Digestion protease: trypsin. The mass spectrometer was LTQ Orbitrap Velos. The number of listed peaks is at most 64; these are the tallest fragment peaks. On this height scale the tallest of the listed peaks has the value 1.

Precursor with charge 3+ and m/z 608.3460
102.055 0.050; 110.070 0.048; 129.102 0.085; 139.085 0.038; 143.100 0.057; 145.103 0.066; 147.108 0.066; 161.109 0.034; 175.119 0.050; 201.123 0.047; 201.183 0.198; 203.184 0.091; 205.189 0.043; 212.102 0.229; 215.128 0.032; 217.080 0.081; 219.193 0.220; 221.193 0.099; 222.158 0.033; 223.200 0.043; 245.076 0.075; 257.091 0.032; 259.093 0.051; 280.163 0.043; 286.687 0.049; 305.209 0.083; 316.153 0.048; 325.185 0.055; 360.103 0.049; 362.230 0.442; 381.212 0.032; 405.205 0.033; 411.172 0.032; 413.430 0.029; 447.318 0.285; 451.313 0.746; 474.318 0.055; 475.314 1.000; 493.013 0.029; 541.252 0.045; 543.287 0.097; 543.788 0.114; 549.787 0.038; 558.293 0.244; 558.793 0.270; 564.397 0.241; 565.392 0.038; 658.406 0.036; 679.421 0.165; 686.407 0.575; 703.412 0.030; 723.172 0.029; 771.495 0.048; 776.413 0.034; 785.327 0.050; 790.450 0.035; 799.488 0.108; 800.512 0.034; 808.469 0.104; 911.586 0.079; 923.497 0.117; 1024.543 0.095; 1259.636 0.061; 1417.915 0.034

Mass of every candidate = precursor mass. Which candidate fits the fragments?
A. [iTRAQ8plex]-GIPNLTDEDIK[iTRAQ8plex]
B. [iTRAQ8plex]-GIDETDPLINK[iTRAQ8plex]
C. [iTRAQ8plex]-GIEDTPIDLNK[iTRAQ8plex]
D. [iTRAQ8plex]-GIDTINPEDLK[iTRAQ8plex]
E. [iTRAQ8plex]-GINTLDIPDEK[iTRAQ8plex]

(A)

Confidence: 99%
Labelled peaks:
mz,ion
102.055,imm. E
212.102,PN internal
217.080,TD internal
245.076,DE internal
305.209,intact tag
325.185,IPN internal
360.103,DED internal
362.230,b1
447.318,a2
451.313,y1
475.314,b2
564.397,y2
679.421,y3
686.407,b4
771.495,a5
790.450,y4-H2O
799.488,b5
808.469,y4
923.497,y5
1024.543,y6
1259.636,b9